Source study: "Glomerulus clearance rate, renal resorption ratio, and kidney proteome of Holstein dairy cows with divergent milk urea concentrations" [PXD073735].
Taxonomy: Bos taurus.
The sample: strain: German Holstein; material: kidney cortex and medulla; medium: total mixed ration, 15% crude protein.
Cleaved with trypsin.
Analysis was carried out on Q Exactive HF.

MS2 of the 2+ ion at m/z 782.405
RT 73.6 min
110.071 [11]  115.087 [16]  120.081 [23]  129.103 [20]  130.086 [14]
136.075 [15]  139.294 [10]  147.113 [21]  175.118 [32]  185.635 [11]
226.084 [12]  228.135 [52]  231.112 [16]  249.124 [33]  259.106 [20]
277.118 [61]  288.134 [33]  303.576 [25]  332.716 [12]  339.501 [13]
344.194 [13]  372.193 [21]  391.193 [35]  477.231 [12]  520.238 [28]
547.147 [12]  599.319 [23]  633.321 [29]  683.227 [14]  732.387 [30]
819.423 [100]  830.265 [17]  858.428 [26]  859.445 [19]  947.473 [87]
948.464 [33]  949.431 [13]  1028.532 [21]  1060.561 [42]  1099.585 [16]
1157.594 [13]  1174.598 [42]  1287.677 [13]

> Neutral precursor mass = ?
Result 1562.795 Da; calc: (m/z − 1.00728) × 2.

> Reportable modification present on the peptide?
The answer is no.

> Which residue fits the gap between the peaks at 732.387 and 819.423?
Difference 87.036, in line with serine (S) (residue mass 87.032).

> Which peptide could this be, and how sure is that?
EFINLQSVLESER [confident, 99%]

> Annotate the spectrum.
imm F 120.081, y1 175.118, int. IN 228.135, a2 249.124, b2-H2O 259.106, b2 277.118, b3-H2O 372.193, y3 391.193, y4 520.238, b5-H2O 599.319, y5 633.321, y6 732.387, y7 819.423, y8 947.473, y9 1060.561, y10-NH3 1157.594, y10 1174.598, y11 1287.677

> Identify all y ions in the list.
y1, y3, y4, y5, y6, y7, y8, y9, y10 and y11.

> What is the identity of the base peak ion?
m/z 819.423 corresponds to y7, i.e. the last 7 residues (SVLESER), charge 1+.

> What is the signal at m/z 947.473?
Ion y8 is the peak at m/z 947.473: the last 8 residues (QSVLESER), charge 1+.

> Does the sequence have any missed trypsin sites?
Missed cleavages: none.